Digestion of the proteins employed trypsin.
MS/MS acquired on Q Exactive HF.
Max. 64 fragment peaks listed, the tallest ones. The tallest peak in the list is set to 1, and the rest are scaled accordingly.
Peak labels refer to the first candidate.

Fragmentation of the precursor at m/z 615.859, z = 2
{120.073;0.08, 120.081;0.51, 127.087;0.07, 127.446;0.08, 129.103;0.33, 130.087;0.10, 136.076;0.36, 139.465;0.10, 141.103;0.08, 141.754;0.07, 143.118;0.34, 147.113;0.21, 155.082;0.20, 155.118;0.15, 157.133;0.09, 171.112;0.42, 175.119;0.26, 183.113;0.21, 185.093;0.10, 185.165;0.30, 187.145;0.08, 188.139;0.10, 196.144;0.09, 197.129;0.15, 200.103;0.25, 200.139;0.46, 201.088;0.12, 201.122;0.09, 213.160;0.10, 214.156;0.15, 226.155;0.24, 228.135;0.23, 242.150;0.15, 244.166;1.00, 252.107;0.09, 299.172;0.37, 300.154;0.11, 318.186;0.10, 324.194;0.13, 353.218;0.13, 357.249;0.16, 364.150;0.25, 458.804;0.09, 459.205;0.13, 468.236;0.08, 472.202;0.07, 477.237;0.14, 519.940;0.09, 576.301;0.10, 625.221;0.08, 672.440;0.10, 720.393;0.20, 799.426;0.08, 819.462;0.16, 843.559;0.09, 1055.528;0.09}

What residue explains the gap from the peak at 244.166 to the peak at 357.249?
The interval measures 113.083 and matches leucine or isoleucine (L/I), residue mass 113.084.

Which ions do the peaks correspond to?
y1 +K = 147.113, y2 +P = 244.166, y3 +L = 357.249, y6 +AEY = 720.393, y7 +V = 819.462, b2 +VA = 171.112, b3 +Q = 299.172, y1-18 = 129.103, y1-17 = 130.087, y2-18 = 226.155, a2 = 143.118, int. VAE = 300.154, int. AEY = 364.150, int. AEYL = 477.237, imm(Y) = 136.076

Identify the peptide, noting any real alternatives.
VAQLVAEYLPK
How sure: 99%

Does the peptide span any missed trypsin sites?
None present.

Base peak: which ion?
The peak at m/z 244.166 comes from y2, that is, the last 2 residues (PK), charge 1+.

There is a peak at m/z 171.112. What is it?
m/z 171.112, ion b2, the first 2 residues (VA), charge 1+.